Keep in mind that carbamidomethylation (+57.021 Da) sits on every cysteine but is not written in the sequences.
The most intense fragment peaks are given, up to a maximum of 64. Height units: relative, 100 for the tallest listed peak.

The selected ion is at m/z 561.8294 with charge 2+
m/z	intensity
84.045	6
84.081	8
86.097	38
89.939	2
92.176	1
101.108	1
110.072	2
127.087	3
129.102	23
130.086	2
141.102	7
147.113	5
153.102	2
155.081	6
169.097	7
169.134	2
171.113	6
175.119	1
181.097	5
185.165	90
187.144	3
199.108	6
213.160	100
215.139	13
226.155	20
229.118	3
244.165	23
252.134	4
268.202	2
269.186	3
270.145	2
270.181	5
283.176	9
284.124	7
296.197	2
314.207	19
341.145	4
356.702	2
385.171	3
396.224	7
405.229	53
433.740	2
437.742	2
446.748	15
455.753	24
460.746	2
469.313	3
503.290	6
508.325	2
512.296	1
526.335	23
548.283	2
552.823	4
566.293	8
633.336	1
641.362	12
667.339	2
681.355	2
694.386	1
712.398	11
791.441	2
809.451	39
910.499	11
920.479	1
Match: VLTPADGPKPK
How sure: very strong
Could also be: none found
PTMs: none | Precursor error: -0.2 ppm | Share of listed intensity explained: 93% | Backbone bonds with an ion: 9 of 10 | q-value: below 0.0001 | Organism: Aliivibrio salmonicida | Stretches of unproven order: P8-K9
Ions assigned:
213.160: b2
185.165: a2
405.229: y8(2+)
809.451: y8
86.097: Imm-L/I
455.753: y9(2+)
526.335: y5
129.102: y1-H2O
244.165: y2
226.155: y2-H2O
314.207: b3
446.748: y9-H2O(2+)
215.139: int. LT
641.362: y6
712.398: y7
910.499: y9
283.176: int. GPK
566.293: int. PADGPK
84.081: Imm-K-NH3
169.097: int. PA
141.102: int. PA-CO
284.124: int. PAD
396.224: y8-H2O(2+)
171.113: int. TP-CO
155.081: int. GP
199.108: int. TP
503.290: y10-H2O(2+)
147.113: y1
181.097: int. TP-H2O
252.134: int. TPA-H2O
552.823: precursor-H2O(2+)
341.145: int. PADG
385.171: int. TPAD
127.087: int. GP-CO
187.144: int. LT-CO
469.313: y4
270.145: int. TPA
791.441: y8-H2O
130.086: y1-NH3
296.197: b3-H2O
356.702: y7(2+)
101.108: Imm-K
512.296: y10(2+)
694.386: y7-H2O

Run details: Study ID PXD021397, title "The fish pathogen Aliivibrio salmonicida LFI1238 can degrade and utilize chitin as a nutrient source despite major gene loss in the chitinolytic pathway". The biological source of the sample is Aliivibrio salmonicida LFI1238. The digestion used trypsin. Data were collected with HCD fragmentation on Q Exactive.